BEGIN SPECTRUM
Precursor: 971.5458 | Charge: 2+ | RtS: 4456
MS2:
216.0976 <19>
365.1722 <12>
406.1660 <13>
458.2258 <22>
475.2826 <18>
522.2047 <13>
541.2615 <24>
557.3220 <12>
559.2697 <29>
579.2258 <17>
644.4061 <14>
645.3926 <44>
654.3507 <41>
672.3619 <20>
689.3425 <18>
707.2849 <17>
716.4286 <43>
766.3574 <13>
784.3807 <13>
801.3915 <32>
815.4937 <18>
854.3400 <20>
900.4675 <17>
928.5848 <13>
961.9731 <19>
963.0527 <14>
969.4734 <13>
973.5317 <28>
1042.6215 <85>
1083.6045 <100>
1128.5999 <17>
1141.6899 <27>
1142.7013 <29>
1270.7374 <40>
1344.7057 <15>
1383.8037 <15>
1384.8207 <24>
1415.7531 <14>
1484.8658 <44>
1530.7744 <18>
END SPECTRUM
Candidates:
1) SQIETLEVNLVAGLISAGK [99%]
Modifications: none; Formula: C85H148N22O29; Calculated monoisotopic mass: 1941.0783 Da; Matched intensity: 59%; Bonds covered: 11 of 18; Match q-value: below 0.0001; Measured neutral mass: 1941.077 Da; Order not shown by the fragments: S1-Q2, I3-E4, G13-L14, I15-K19
Annotated peaks: y5 (475.28) | y7 (645.39) | y8 (716.43) | y9 (815.49) | y10 (928.58) | y11 (1042.62) | y12 (1141.69) | y13 (1270.74) | y14 (1383.80) | y15 (1484.87) | b2 (216.10) | b4 (458.23) | b5 (559.27) | b6 (672.36) | b7 (801.39) | b8 (900.47) | b5-H2O (541.26) | b6-H2O (654.35) | b7-NH3 (784.38) | y12 iso1 (1142.70)

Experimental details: The sample was taken from Arabidopsis thaliana. The sample was digested using trypsin. Instrument for these spectra: maXis.